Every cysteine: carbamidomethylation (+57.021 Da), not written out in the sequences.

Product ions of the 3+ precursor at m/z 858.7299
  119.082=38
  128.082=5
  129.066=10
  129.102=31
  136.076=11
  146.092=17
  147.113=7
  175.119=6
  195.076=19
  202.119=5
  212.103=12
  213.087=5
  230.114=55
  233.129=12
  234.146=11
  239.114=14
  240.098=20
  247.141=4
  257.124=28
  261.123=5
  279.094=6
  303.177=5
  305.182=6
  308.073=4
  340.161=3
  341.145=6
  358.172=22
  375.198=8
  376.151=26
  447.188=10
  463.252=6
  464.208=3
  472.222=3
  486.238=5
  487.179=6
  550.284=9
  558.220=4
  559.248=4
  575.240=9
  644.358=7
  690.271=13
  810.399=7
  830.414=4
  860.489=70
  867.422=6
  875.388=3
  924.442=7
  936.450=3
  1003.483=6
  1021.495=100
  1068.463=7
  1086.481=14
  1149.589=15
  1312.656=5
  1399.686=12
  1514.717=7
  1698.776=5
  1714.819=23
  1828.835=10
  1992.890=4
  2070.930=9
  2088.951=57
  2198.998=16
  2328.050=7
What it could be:
- TQQQPYDAQDSYKPGGPYSGTASK: 99%
Matched intensity: 63% | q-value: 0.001 | Specificity: one end was not made by the enzyme
Fragment ions:
129.102  y1-H2O+
136.076  imm(Y)
147.113  y1+
202.119  a2+
212.103  b2-H2O+
213.087  b2-NH3+
230.114  b2+
233.129  internal-PY-CO
234.146  y2+
257.124  internal-QQ
261.123  internal-PY
305.182  y3+
340.161  b3-H2O+
341.145  b3-NH3+
358.172  b3+
376.151  internal-PYD
447.188  internal-PYDA
463.252  y5+
472.222  internal-PGGPY
550.284  y6+
559.248  internal-PGGPYS
690.271  internal-PYDAQD
810.399  y8+
867.422  y9+
924.442  y10+
1003.483  y11-H2O+
1021.495  y11+
1149.589  y12+
1312.656  y13+
1399.686  y14+
1514.717  y15+
1828.835  y18+
2070.930  y20-H2O+
2088.951  y20+
2198.998  y21-H2O+
2328.050  y22-NH3+

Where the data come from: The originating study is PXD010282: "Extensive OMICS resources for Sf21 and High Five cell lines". Species in the dataset: Spodoptera frugiperda and Trichoplusia ni. Sample conditions: strain: Sf21; material: cells; extract: tryptic peptides, high pH reversed-phase prefractionated; method: MaxQuant Andromeda peak list, HCD FTMS. Proteins were proteolysed with trypsin. Processing: isotope clusters collapsed and converted to charge 1; other peaks left as measured.